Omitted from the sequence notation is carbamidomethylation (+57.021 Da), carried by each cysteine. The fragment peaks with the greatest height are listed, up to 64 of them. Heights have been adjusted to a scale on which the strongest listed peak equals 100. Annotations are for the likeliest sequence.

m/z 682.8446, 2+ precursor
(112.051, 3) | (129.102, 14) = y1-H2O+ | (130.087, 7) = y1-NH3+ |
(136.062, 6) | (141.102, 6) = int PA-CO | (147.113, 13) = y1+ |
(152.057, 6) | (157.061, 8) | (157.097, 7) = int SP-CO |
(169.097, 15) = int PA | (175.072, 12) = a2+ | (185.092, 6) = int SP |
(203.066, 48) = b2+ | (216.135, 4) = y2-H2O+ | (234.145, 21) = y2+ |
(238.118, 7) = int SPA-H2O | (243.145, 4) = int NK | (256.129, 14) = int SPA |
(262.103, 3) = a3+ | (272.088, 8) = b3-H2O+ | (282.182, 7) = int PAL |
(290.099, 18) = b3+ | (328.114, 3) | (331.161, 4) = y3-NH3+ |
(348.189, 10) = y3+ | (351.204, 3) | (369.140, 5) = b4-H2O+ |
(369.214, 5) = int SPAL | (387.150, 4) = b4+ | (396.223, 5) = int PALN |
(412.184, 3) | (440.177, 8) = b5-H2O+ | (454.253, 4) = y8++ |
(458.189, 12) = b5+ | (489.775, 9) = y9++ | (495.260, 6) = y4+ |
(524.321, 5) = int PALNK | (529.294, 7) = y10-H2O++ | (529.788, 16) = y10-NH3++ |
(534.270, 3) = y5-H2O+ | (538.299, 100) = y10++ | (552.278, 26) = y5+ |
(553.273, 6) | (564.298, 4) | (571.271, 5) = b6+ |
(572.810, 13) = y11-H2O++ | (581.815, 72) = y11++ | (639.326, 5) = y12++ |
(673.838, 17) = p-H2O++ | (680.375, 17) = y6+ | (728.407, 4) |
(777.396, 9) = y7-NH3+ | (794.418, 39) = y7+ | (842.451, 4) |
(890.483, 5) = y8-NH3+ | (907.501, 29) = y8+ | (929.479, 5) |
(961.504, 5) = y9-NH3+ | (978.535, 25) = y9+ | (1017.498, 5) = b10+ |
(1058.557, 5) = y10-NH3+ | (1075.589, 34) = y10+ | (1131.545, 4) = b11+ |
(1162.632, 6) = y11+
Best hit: SDSPALNKGFNSK 0.99
PTMs: none
Elemental formula: C58H93N17O21
Calculated monoisotopic mass: 1363.6732 Da
Precursor error: +1.1 ppm
Matched intensity: 93%
Bond coverage: 12 of 12
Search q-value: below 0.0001
Source protein: Small ribosomal subunit protein uS12 (rpsL, P0A0G7)
Residues: 19-31

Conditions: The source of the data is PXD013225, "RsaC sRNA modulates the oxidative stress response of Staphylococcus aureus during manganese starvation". The origin of the sample is Staphylococcus aureus. Sample details: material: cytoplasmic proteins; method: label-free nanoLC-MS/MS. Protease used: trypsin.